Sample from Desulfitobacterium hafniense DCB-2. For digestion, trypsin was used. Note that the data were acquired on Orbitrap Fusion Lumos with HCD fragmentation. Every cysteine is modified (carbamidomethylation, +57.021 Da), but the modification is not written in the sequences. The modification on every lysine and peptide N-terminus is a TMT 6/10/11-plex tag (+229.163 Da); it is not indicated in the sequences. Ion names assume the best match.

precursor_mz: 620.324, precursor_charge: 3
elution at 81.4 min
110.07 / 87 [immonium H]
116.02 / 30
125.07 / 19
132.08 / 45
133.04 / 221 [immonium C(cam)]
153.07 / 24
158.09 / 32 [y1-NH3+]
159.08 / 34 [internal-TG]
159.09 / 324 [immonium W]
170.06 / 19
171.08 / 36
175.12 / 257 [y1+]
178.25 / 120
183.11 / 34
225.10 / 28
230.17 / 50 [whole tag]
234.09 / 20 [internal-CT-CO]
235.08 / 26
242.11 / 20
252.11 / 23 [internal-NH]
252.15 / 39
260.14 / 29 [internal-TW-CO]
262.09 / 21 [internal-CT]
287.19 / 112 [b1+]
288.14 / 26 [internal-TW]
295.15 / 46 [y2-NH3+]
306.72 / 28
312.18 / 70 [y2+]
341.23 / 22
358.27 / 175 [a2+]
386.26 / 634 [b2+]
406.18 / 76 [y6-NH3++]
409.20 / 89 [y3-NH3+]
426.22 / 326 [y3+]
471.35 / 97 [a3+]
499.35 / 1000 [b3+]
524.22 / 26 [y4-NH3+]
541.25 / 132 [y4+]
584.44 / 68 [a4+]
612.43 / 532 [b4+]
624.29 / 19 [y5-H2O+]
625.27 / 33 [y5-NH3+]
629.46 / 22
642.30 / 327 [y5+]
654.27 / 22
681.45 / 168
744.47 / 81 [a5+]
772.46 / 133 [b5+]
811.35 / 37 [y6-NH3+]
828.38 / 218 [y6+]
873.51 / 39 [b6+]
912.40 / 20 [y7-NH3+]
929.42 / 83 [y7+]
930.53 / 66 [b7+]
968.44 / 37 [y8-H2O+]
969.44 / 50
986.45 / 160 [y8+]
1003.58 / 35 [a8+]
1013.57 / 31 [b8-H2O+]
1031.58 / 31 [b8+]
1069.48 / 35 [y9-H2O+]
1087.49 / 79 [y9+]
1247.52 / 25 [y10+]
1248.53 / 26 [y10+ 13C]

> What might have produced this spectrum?
GVILCTGTWTDNHR (confidence 99%)

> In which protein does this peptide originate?
Fumarate reductase/succinate dehydrogenase flavoprotein domain protein (Dhaf_2507, B8FUC1), residues 264 to 277.